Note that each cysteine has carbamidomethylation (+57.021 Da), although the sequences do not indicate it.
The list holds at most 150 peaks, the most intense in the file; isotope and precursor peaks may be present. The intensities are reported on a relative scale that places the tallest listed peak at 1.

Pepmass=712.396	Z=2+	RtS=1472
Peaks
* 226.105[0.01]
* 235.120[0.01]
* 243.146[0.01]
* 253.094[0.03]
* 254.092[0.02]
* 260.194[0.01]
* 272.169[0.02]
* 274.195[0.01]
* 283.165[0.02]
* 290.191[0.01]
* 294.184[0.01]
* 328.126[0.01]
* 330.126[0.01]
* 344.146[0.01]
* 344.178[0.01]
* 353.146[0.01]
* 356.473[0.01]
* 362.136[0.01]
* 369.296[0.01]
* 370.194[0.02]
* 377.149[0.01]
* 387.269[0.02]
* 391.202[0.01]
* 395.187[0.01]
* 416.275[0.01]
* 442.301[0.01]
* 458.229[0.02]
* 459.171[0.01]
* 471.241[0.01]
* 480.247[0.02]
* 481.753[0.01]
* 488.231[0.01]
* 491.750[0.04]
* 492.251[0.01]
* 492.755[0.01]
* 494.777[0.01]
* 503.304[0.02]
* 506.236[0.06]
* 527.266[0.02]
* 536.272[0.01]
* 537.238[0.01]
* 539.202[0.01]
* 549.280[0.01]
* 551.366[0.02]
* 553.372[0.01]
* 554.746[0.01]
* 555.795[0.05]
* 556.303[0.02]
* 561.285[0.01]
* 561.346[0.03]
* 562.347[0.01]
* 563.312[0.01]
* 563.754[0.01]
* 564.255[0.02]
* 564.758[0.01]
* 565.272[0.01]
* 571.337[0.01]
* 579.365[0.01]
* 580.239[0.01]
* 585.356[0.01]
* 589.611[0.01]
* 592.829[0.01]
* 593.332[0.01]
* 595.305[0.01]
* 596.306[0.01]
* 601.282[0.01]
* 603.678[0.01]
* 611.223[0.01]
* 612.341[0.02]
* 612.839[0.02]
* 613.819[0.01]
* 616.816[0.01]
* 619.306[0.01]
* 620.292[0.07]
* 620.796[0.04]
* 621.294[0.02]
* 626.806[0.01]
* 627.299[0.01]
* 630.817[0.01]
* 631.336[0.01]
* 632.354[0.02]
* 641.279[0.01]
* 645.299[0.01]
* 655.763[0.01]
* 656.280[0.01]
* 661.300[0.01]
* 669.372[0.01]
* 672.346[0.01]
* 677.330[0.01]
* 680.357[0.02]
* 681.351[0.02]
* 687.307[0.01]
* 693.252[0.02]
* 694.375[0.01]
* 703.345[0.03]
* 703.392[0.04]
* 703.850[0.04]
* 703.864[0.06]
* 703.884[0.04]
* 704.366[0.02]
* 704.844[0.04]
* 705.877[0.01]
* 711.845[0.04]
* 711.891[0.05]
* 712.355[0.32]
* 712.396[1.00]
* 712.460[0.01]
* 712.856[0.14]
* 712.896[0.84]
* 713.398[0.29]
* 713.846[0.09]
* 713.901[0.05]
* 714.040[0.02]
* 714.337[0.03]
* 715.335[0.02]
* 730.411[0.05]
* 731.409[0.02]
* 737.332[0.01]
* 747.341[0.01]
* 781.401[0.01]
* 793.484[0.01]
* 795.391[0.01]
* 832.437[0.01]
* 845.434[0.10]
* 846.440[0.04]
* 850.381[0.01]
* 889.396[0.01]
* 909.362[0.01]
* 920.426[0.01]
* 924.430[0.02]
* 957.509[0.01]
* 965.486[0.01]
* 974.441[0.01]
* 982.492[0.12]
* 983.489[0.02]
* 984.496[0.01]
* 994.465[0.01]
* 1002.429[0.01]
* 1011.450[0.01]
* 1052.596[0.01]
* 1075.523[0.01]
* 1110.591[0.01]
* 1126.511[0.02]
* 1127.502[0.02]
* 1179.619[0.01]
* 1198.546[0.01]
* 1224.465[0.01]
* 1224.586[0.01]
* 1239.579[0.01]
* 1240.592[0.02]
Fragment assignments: 344.146 -> int(DVE) | 387.269 -> y3 | 442.301 -> b4 | 459.171 -> int(DVED) | 491.750 -> y8++ | 492.251 -> y8++ M+1 | 551.366 -> a5 | 555.795 -> y9++ | 561.346 -> b5-H2O | 562.347 -> b5-H2O M+1 | 579.365 -> b5 | 612.341 -> y10++ | 612.839 -> y10++ M+1 | 616.816 -> b11-NH3++ | 631.336 -> y5 | 694.375 -> b6 | 703.392 -> precursor-H2O++ | 703.884 -> precursor-NH3++ | 712.396 -> precursor++ | 712.896 -> precursor++ M+1 | 713.398 -> precursor++ M+2 | 713.901 -> precursor++ M+3 | 730.411 -> y6 | 731.409 -> y6 M+1 | 845.434 -> y7 | 846.440 -> y7 M+1 | 982.492 -> y8 | 983.489 -> y8 M+1 | 984.496 -> y8 M+2 | 1110.591 -> y9
Best hit: SILKHDVEDLVR (firm)
PTMs: none
Chemical formula: C62H106N18O20
Monoisotopic mass: 1422.7831 Da
Neutral mass: 1422.777 Da
Order not fixed by the main ion series: S1-I2, E8-D9, L10-R12

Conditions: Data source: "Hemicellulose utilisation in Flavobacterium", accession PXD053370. organism=Flavobacterium sp. F52. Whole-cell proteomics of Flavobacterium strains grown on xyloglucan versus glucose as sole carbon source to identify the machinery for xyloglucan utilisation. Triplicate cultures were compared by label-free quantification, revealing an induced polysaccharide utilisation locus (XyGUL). Experimental condition: strain: DSM2064 (UW101); material: whole cells; medium: minimal A medium with xyloglucan. Cleaved with trypsin. The peptides were measured on Orbitrap Fusion.